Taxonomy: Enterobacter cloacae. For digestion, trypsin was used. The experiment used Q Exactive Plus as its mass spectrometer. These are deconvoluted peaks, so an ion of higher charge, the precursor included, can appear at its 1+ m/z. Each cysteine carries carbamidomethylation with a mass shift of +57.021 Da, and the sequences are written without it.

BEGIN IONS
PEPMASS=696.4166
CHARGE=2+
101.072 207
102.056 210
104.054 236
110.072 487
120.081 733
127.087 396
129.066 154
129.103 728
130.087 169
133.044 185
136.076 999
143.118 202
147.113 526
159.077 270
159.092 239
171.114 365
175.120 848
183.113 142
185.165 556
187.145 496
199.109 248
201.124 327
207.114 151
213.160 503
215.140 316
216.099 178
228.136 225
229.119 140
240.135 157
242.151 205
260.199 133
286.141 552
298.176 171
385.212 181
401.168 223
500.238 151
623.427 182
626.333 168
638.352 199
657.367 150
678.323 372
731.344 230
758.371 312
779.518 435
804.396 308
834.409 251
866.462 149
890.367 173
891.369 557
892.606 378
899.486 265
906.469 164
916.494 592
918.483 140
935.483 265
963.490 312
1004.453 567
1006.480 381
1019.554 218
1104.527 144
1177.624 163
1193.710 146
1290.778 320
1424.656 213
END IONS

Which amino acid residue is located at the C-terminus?
Residue: lysine (K).

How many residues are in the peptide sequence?
13 residues in total.

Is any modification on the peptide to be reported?
No reportable modification.

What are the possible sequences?
TPSDVLGVHLLLK (99%)

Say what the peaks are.
* 110.072 = H immonium
* 129.103 = y(1)-H2O
* 130.087 = y(1)-NH3
* 147.113 = y(1)
* 171.114 = a(2)
* 199.109 = b(2)
* 260.199 = y(2)
* 286.141 = b(3)
* 385.212 = internal-DVLG
* 401.168 = b(4)
* 500.238 = b(5)
* 623.427 = y(5)
* 779.518 = y(7)
* 892.606 = y(8)
* 906.469 = b(9)
* 1019.554 = b(10)
* 1290.778 = y(12)

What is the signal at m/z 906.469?
That peak, m/z 906.469, is b(9): the first 9 residues (TPSDVLGVH), charge 1+.

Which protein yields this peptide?
Phosphoenolpyruvate carboxylase (ppc, A0A330GDW4), residues 479 to 491.

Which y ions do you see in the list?
y1, y2, y5, y7, y8 and y12.

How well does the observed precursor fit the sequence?
Compared with the calculated m/z (696.4165), the error amounts to +0.2 ppm.